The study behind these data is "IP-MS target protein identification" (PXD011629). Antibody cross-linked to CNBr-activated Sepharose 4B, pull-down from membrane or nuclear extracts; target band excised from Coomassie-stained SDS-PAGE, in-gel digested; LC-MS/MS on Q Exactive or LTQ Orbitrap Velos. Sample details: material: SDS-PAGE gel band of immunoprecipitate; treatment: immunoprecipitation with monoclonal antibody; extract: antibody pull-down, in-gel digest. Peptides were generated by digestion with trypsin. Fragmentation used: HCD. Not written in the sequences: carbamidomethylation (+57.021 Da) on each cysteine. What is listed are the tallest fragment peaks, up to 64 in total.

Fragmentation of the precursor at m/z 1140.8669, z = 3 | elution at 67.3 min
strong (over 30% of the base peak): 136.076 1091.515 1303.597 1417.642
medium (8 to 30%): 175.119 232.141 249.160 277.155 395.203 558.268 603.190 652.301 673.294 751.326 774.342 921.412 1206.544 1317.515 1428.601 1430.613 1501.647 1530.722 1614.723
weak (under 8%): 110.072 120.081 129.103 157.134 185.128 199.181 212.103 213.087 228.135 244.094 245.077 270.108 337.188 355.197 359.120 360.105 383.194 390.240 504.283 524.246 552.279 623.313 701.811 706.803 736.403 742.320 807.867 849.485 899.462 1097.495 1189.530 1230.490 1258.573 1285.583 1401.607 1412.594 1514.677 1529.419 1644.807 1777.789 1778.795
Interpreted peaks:
mz,ion
175.119,y1 +R
232.141,y2 +G
395.203,y3 +Y
558.268,y4 +Y
673.294,y5 +D
774.342,y6 +T
921.412,y7 +F
1091.515,y9 +GL
1206.544,y10 +D
1303.597,y11 +P
652.301,y11++
1417.642,y12 +N
1530.722,y13 +L
245.077,b2 +DE
360.105,b3 +D
603.190,b5 +QD
1230.490,b10
1317.515,b11 +S
1430.613,b12 +I
1501.647,b13 +A
751.326,b13++
1614.723,b14 +I
807.867,b14++
1777.789,b15 +Y
1285.583,y11-H2O
1412.594,b12-H2O
706.803,b12-H2O++
742.320,b13-H2O++
157.134,internal IA-CO
185.128,internal IA
212.103,internal NP
213.087,internal PD
228.135,internal LN
244.094,internal DQ
249.160,internal YI-CO
270.108,internal PDG
277.155,internal YI
359.120,internal DQD
383.194,internal PDGL
390.240,internal IYL
504.283,internal YLLN
110.072,immonium H
120.081,immonium F
136.076,immonium Y
1778.795,b15 M+1
Potential peptides:
1. DEDQDYIVDHSIAIYLLNPDGLFTDYYGR, 99%
Elemental formula: C155H222N36O52 | Calculated monoisotopic mass: 3419.5834 Da | Mass error: -1.3 ppm | Intensity explained: 90% | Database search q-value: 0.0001 | From protein: Protein SCO2 homolog, mitochondrial (SCO2, O43819) | Location: 215-243 | Organism: Homo sapiens